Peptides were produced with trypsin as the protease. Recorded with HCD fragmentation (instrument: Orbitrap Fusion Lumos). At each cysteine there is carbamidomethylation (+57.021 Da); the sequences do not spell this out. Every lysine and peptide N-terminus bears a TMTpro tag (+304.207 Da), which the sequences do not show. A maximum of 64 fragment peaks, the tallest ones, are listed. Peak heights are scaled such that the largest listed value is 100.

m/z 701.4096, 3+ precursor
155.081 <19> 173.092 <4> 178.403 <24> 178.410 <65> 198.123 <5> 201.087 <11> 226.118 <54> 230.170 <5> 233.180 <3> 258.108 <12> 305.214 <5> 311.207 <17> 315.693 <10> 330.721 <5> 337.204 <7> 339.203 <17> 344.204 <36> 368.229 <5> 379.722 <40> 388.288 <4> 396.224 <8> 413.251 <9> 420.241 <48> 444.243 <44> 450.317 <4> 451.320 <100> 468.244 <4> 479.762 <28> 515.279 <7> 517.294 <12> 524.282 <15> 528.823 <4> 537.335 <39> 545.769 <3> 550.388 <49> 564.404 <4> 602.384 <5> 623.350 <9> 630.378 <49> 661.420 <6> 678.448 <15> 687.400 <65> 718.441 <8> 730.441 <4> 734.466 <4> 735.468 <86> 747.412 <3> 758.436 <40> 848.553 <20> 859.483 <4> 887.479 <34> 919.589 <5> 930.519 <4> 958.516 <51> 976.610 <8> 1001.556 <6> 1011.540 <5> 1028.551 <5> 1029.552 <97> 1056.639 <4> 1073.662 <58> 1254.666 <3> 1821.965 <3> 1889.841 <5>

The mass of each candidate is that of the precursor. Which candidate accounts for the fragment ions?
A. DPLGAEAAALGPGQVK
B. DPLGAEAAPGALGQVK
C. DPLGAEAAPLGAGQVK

The peptide is DPLGAEAAPGALGQVK (B). Series b and y, matched ions: 14 for A, 18 for B and 15 for C.

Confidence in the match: 99%
Peak annotations:
155.081 → internal PG
173.092 → internal AE-CO
201.087 → internal AE
226.118 → internal APG
258.108 → internal GAE
305.214 → intact tag
339.203 → internal PLGA
396.224 → internal PGALG
420.241 → b1
451.320 → y1
468.244 → internal PLGAE
517.294 → b2
524.282 → internal PGALGQ
528.823 → y8-NH3++
537.335 → y8++
550.388 → y2
602.384 → a3
630.378 → b3
661.420 → y3-NH3
678.448 → y3
687.400 → b4
718.441 → y4-NH3
730.441 → a5
735.468 → y4
758.436 → b5
848.553 → y5
859.483 → a6
887.479 → b6
919.589 → y6
930.519 → a7
958.516 → b7
976.610 → y7
1001.556 → a8
1011.540 → b8-H2O
1029.552 → b8
1056.639 → y8-NH3
1073.662 → y8
1254.666 → b11